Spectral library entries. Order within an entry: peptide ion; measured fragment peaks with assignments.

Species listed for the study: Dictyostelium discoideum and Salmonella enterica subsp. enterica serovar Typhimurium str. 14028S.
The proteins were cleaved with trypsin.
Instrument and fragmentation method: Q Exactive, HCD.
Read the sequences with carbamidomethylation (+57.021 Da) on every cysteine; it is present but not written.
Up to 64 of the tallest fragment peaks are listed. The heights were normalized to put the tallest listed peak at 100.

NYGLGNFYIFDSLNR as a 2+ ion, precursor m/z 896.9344
101.071|13.0
107.076|9.1
120.081|47.8 [imm(F)]
129.102|16.5
133.060|12.4
136.075|59.1 [imm(Y)]
143.117|63.4 [internal GL-CO]
171.113|12.1 [internal GL]
175.118|12.5 [y1]
178.401|10.3
187.143|11.0
188.139|16.8
197.127|14.3
199.235|9.9
201.123|22.6 [internal SL]
215.138|20.4
229.117|14.3
250.118|67.1 [a2]
262.117|11.3 [internal NF]
278.113|100.0 [b2]
298.139|16.2 [internal DSL-H2O]
299.172|37.6
303.930|10.3
316.150|47.6 [internal DSL]
335.134|76.8 [b3]
345.012|10.1
489.277|79.1 [y4]
604.303|24.2 [y5]
695.345|10.8
751.371|70.8 [y6]
864.446|48.9 [y7]
881.473|12.1
988.433|12.1
993.472|11.1
1027.515|85.0 [y8]
1174.580|53.2 [y9]
1345.650|98.7 [y11]
1346.621|43.8
1515.708|44.5
Estimated probability: 99%